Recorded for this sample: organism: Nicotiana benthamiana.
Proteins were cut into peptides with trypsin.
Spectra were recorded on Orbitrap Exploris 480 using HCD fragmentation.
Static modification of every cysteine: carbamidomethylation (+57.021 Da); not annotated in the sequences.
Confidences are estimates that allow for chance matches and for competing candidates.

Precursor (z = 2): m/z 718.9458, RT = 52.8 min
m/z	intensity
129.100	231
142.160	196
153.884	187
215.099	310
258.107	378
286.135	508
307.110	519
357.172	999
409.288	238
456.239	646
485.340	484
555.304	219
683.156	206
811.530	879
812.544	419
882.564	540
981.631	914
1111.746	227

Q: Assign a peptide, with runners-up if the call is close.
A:
1. VDAAVVAPTKPLKK - near certain

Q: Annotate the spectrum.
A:
129.10  y1-H2O
215.10  b2
258.11  int DAA
286.14  b3
357.17  b4
456.24  b5
485.34  y4
555.30  b6
811.53  y7
882.56  y8
981.63  y9